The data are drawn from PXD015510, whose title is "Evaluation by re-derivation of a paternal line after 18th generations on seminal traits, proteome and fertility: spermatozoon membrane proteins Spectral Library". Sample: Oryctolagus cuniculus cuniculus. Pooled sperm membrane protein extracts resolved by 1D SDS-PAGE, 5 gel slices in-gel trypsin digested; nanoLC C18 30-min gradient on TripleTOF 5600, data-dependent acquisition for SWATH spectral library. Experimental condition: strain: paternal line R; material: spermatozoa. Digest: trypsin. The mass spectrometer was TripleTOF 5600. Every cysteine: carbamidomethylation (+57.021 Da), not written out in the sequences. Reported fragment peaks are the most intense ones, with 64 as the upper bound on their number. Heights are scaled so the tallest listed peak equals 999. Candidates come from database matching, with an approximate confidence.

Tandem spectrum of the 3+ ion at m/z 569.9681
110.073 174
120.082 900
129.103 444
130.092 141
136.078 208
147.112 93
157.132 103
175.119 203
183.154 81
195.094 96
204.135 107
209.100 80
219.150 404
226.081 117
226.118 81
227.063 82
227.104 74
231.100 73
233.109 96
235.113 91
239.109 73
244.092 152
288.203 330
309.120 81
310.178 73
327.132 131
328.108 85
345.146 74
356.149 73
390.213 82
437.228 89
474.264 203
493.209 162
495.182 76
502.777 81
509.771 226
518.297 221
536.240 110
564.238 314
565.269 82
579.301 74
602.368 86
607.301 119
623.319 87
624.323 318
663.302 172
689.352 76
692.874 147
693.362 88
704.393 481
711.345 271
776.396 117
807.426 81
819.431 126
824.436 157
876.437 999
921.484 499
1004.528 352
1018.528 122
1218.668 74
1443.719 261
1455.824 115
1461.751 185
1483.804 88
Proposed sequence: FVQDTLKGDSVTEIR [99%]
PTMs: none
Mass error: -0.8 ppm
Matched intensity: 42%
Bond coverage: 9 of 14
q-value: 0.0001
Protein: Trafficking protein particle complex subunit (TRAPPC3, G1T0H7)
Residues: 150-164
Residues whose order the peaks leave open: F1-V2, Q3-D4, T5-L6, S10-V11, T12-E13
Matched peaks: y8 at 876.437 | immonium F at 120.082 | y6 at 704.393 | a2 at 219.150 | y9 at 1004.528 | y2 at 288.203 | y13-H2O at 1443.719 | y4 at 518.297 | y1 at 175.119 | y13 at 1461.751 | int(QD) at 244.092 | y7 at 819.431 | y9^2+ at 502.777 | y11 at 1218.668 | int(TE) at 231.100